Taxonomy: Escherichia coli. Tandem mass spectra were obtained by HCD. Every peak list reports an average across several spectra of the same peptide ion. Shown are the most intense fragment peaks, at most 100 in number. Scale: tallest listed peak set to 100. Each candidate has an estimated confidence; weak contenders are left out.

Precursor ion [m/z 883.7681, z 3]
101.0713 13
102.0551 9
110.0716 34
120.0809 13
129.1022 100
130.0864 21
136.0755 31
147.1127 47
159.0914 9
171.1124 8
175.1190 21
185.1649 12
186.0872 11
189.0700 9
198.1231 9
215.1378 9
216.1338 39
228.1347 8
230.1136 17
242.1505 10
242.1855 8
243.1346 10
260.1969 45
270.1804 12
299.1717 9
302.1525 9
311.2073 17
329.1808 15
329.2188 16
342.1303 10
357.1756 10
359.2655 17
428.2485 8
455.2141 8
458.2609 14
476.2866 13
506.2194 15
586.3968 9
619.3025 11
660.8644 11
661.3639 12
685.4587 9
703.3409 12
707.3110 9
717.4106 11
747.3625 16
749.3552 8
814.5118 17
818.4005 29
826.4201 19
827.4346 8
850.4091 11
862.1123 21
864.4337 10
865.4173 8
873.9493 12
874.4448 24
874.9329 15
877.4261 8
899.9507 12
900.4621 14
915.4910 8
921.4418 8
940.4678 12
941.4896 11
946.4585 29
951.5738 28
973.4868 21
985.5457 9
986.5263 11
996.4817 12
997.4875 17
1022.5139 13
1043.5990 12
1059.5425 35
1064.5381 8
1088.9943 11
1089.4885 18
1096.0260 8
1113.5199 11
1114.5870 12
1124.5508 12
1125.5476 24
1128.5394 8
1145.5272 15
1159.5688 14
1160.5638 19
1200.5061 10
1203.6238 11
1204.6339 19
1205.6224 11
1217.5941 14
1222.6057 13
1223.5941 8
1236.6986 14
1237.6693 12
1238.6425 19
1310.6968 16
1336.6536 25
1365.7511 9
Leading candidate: SKLENMFAN[+0.9840]M[+15.9949]TEGEVHEVNIVLK
How sure: good, 85%
Other possibilities: SKLEN[+0.9840]MFANM[+15.9949]TEGEVHEVNIVLK - speculative, 10%
Same sequence; the site is what is uncertain.
Modifications: deamidation on N9 and oxidation on M10
Formula: C114H185N29O39S2
Calculated mass: 2648.2826 Da
Share of listed intensity explained: 38%
Cleavages seen: 16 of 22
Protein match: Translation initiation factor IF-2 (infB, P0A705)
Location: 672-694
Residues the ladder does not order: S1-K2, N5-M6, N9-T11, G13-V15
Explained peaks (top candidate):
102.0551 E immonium
110.0716 H immonium
120.0809 F immonium
129.1022 y1-H2O
130.0864 y1-NH3
147.1127 y1
198.1231 b2-H2O
216.1338 b2
242.1855 y2-H2O
260.1969 y2
311.2073 b3-H2O
329.2188 b3
357.1756 LEN internal
359.2655 y3
458.2609 b4
476.2866 y8(2+)
586.3968 y5
685.4587 y6
703.3409 b6
707.3110 b12(2+)
814.5118 y7
850.4091 b7
900.4621 y16(2+)
921.4418 b8
951.5738 y8
1089.4885 b19(2+)
1217.5941 y21(2+)
1236.6986 y11
1365.7511 y12